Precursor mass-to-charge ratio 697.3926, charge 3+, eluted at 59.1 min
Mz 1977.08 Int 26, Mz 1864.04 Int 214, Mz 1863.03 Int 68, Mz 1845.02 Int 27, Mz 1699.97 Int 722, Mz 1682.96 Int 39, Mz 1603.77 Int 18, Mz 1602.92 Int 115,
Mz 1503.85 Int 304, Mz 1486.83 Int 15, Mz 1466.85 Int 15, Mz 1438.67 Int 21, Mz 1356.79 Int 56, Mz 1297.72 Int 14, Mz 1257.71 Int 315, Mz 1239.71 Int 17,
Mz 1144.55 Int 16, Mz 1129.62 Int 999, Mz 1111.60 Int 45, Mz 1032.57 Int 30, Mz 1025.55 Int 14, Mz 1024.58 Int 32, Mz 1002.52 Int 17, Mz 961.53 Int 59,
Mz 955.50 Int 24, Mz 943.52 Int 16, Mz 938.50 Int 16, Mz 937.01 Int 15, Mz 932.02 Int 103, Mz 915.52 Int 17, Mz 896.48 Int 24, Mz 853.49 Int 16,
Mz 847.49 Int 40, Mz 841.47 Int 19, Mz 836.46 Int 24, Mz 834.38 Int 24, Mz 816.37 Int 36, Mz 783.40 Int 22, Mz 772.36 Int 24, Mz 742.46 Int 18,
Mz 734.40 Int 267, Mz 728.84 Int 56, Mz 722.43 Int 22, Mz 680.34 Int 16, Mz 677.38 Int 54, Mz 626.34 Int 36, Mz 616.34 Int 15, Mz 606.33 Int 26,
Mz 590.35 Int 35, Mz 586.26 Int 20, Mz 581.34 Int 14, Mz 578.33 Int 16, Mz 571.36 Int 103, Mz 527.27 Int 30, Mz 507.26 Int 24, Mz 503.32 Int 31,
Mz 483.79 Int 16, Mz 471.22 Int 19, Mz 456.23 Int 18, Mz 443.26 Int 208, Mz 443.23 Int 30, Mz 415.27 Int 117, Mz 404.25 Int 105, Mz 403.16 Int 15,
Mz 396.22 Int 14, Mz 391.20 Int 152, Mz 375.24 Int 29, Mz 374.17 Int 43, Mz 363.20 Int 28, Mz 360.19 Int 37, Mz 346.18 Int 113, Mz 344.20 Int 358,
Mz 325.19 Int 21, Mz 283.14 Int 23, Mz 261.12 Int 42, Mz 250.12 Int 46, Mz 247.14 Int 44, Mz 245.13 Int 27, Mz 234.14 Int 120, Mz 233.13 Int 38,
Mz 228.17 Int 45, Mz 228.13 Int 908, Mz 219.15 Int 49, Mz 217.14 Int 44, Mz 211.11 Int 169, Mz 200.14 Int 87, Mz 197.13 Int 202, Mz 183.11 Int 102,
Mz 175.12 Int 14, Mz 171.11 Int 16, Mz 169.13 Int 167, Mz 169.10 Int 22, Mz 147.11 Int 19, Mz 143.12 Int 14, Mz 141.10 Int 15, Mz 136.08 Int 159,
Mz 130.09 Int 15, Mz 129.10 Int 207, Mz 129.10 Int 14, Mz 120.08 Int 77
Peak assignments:
- 147.11: y1 +K
- 234.14: y2 +S
- 404.25: y4 +GI
- 503.32: y5 +V
- 590.35: y6 +S
- 677.38: y7 +S
- 734.40: y8 +G
- 847.49: y9 +L
- 961.53: y10 +N
- 1032.57: y11 +A
- 1257.71: y13 +KP
- 1503.85: y15 +FV
- 1602.92: y16 +V
- 1699.97: y17 +P
- 1863.03: y18 +Y
- 932.02: y18^2+
- 1977.08: y19 +N
- 228.13: b2 +LN
- 391.20: b3 +Y
- 129.10: y1-H2O
- 130.09: y1-NH3
- 943.52: y10-H2O
- 1111.60: y12-H2O
- 1239.71: y13-H2O
- 1486.83: y15-NH3
- 1682.96: y17-NH3
- 1845.02: y18-H2O
- 211.11: b2-NH3
- 374.17: b3-NH3
- 471.22: b4-NH3
- 200.14: a2
- 363.20: a3
- 141.10: PA-CO internal
- 143.12: LG-CO internal
- 169.10: PA internal
- 169.13: PV-CO internal
- 171.11: LG internal
- 197.13: PV internal
- 219.15: VF-CO internal
- 228.17: VK internal
- 233.13: YP-CO internal
- 247.14: VF internal
- 261.12: YP internal
- 283.14: PAN internal
- 344.20: PVF internal
- 360.19: YPV internal
- 375.24: FVK internal
- 396.22: PANL internal
- 443.26: PVFV internal
- 507.26: YPVF internal
- 571.36: PVFVK internal
- 120.08: immonium F
- 136.08: immonium Y
Best hit: LNYPVFVKPANLGSSVGISK (very strong)
Elemental formula: C97H156N24O27
Calculated mass: 2089.1572 Da
Intensity explained: 70%
Species: Staphylococcus aureus
Observed mass: 2089.156 Da
Order taken from the database: F6-V7, K8-P9, G17-I18

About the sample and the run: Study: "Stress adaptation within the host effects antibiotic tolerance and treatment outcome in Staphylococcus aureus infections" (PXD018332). Sample from Staphylococcus aureus. Experimental condition: extract: insoluble protein fraction, trypsin digest. enzyme=trypsin. MS used: Q Exactive.